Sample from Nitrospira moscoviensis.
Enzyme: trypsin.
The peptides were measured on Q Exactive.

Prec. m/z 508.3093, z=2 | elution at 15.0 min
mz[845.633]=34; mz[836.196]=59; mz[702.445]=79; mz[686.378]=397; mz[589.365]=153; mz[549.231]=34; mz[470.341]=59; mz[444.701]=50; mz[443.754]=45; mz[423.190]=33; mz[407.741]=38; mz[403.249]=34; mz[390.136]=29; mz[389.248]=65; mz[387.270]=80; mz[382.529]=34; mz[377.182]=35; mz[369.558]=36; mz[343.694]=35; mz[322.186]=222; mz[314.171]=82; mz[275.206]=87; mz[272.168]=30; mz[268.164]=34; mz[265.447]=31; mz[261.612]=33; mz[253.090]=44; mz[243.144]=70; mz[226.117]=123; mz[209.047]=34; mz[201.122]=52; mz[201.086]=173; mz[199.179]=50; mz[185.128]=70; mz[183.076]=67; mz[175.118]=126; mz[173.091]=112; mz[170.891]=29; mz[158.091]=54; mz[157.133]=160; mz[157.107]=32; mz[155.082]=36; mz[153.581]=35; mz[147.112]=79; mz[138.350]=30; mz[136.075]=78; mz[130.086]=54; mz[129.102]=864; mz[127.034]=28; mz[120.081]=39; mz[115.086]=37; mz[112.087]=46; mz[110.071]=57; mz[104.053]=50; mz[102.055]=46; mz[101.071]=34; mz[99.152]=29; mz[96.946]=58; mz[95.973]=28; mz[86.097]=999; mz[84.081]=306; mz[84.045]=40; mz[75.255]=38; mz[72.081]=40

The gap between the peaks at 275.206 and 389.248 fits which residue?
The step is 114.042; asparagine (N) has residue mass 114.043 and matches it.

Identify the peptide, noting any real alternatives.
EALITVNKK - 0.99

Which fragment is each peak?
immonium V = 72.08, immonium E-18 = 84.05, immonium K-17 = 84.08, immonium L/I = 86.10, a1 = 102.06, y1-18 = 129.10, y1-17 = 130.09, y1 = 147.11, a2 = 173.09, b2-18 = 183.08, b2 = 201.09, y2 = 275.21, b3 = 314.17, y3 = 389.25, y5 = 589.37, y6 = 702.45